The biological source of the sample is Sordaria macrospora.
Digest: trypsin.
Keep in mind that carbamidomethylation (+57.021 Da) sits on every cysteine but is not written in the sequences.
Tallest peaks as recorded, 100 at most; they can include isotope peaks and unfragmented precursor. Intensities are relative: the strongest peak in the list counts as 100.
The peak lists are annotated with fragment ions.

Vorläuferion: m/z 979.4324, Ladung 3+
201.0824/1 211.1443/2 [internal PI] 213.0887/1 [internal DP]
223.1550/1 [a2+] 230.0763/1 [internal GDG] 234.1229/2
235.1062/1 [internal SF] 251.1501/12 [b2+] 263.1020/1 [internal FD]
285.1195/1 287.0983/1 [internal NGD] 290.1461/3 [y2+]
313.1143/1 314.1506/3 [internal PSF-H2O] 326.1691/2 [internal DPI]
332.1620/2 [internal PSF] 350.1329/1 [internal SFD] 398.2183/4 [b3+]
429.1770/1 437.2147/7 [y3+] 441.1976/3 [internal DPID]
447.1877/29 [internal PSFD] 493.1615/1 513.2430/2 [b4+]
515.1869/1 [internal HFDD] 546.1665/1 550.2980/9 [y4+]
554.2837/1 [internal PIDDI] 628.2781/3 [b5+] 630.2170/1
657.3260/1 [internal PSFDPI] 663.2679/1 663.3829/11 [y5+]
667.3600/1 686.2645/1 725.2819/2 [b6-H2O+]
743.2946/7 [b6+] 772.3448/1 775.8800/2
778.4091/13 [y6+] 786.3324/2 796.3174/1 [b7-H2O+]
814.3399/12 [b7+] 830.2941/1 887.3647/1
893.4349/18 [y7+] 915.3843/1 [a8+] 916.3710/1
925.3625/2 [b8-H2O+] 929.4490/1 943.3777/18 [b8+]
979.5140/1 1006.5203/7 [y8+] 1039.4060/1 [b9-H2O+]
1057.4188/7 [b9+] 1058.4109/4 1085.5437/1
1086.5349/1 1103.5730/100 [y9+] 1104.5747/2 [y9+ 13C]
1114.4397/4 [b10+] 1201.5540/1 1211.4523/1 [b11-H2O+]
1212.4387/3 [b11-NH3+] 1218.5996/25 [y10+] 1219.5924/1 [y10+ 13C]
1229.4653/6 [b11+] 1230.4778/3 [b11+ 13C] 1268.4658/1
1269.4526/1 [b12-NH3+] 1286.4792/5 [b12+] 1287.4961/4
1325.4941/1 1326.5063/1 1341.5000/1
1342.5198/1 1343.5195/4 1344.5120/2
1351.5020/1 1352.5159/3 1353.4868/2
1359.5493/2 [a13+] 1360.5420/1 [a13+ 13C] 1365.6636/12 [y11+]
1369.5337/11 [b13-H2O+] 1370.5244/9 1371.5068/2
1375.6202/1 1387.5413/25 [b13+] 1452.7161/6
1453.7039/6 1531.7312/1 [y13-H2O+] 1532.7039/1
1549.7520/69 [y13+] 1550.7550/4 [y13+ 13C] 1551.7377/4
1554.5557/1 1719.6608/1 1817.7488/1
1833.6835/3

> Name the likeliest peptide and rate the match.
LHFDDDAENGDGTPSFDPIDDILFDR
ID confidence: 0.99

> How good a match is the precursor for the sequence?
Calculation gives m/z 979.4334, hence an error of -1.0 ppm.